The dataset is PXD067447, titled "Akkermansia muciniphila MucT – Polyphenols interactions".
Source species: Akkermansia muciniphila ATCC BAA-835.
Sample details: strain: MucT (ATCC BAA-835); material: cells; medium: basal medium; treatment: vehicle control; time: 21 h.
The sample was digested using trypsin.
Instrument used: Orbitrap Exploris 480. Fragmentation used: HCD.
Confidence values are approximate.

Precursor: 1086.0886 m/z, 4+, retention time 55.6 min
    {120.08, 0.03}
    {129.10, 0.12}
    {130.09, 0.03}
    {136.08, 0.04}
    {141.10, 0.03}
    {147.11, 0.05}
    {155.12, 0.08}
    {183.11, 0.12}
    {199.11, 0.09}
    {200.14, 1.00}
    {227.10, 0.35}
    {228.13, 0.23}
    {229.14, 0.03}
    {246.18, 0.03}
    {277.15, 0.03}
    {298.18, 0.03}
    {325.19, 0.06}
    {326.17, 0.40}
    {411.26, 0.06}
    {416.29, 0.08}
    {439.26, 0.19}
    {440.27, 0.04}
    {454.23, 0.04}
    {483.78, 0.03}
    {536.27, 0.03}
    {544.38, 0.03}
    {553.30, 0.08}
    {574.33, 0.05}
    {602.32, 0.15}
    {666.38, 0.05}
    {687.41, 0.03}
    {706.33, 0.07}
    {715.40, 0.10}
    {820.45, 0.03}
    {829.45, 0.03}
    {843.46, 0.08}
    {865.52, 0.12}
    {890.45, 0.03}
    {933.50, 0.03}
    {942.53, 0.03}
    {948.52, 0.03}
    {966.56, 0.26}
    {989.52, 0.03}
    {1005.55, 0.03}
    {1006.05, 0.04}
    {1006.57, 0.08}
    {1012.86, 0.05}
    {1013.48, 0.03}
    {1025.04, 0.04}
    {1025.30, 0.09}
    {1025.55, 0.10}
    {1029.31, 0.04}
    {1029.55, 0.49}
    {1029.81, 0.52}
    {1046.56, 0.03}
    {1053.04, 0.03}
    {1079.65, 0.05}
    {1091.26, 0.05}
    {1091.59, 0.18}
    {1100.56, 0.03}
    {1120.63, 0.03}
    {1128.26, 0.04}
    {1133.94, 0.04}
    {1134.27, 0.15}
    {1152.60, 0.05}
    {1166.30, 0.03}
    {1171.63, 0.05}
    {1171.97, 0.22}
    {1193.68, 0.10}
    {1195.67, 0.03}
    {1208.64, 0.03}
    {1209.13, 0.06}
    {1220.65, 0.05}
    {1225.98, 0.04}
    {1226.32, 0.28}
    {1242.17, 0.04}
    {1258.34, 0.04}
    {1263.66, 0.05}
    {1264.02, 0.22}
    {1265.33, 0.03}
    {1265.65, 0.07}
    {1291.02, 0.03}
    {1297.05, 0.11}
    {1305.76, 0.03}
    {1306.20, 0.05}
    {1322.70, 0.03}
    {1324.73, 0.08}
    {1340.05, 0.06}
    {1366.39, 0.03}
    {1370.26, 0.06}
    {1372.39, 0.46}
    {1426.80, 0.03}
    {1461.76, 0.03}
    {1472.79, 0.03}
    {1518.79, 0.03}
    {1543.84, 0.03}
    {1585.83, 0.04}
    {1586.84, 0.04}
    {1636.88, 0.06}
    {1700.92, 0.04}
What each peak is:
147.11  y1+ +K
246.18  y2+ +V
416.29  y4+ +GL
544.38  y5+ +K
865.52  y8+ +GTY
966.56  y9+ +T
483.78  y9++
1079.65  y10+ +I
1193.68  y11+ +N
1324.73  y12+ +M
1585.83  y14+ +NF
1005.55  y26+++
1091.26  y29+++ +GEA
1133.94  y30+++ +Q
1171.63  y31+++ +L
1225.98  y32+++ +Y
228.13  b2+ +NL
325.19  b3+ +P
454.23  b4+ +E
553.30  b5+ +V
666.38  b6+ +L
829.45  b7+ +Y
942.53  b8+ +L
1265.65  b22++
129.10  y1-H2O+
130.09  y1-NH3+
536.27  b5-NH3+
200.14  a2+
326.17  PEV internal
439.26  LPEV internal
602.32  PEVLY internal
715.40  PEVLYL internal
120.08  F immonium
136.08  Y immonium
1134.27  y30+++ 13C
1171.97  y31+++ 13C
1586.84  y14+ 13C
Match: NLPEVLYLQGEAYLKQNELDKALINFMNITGTYKGLVK - near certain
Modifications: none
Formula: C199H318N48O58S
Calculated mass: 4340.3130 Da
Explained intensity: 45%
Backbone bonds with an ion: 20 of 37
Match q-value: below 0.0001
Source protein: Tetratricopeptide TPR_2 repeat protein (Amuc_0544, B2UP12)
Species: Akkermansia muciniphila
Precursor neutral mass: 4340.325 Da
Order not fixed by the main ion series: N1-L2, G10-A12, Y13-A22, N25-F26, G31-Y33, G35-L36